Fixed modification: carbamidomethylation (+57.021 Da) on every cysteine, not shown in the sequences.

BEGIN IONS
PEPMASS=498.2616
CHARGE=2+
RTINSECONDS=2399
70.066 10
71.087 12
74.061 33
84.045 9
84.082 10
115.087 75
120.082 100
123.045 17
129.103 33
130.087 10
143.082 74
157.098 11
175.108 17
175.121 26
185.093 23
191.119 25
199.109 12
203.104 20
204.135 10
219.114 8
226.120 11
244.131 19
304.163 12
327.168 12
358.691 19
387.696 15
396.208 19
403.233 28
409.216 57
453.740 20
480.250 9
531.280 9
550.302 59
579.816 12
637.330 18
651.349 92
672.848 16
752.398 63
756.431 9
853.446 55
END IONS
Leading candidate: AATTTFVER
Assignment confidence: very strong, 99%
PTMs: none
Theoretical neutral mass: 994.5084 Da
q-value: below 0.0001
Precursor neutral mass: 994.509 Da
Residues whose order the peaks leave open: none
Peak annotations:
imm(T) 74.061
imm(E-H2O) 84.045
a2+ 115.087
imm(F) 120.082
b2+ 143.082
int. TT-CO 175.108
y1+ 175.121
int. TT-H2O 185.093
int. TT 203.104
b3-H2O+ 226.120
b3+ 244.131
y2+ 304.163
b4-H2O+ 327.168
y3+ 403.233
y8-H2O++ 453.740
y4+ 550.302
y5+ 651.349
y6+ 752.398
y7+ 853.446

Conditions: Protease used: trypsin. MS instrument: Q Exactive.